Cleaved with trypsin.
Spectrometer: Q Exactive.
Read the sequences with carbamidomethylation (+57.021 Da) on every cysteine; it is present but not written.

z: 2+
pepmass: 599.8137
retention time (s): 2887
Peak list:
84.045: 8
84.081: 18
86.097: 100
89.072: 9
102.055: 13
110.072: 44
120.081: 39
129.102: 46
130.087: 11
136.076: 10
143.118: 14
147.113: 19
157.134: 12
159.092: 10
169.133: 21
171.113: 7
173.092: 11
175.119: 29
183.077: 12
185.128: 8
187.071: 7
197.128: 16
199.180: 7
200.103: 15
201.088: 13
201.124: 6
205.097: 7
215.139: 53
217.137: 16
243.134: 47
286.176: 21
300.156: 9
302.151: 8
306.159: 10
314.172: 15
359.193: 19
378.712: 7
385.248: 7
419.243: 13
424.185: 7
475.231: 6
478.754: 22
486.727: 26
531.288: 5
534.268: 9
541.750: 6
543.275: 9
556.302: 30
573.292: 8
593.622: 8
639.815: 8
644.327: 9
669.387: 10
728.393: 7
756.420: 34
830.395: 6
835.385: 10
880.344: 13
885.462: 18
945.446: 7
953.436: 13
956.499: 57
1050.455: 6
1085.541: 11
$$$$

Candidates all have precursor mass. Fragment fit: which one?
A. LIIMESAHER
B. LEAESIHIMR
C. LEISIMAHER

Candidate B. Count of matched b and y ions: 4 for A, 14 for B and 6 for C.

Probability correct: 99%
Annotated peaks: y1 175.119 | y2 306.159 | y3 419.243 | y4 556.302 | y5 669.387 | y6 756.420 | y6^2 378.712 | y7 885.462 | y8 956.499 | y8^2 478.754 | y9 1085.541 | y9^2 543.275 | b2 243.134 | b3 314.172 | y9-H2O^2 534.268 | a2 215.139 | a3 286.176 | internal-EA-CO 173.092 | internal-EA-H2O 183.077 | internal-EA 201.088 | internal-SI 201.124 | Imm-E-H2O 84.045 | Imm-L/I 86.097 | Imm-E 102.055 | Imm-H 110.072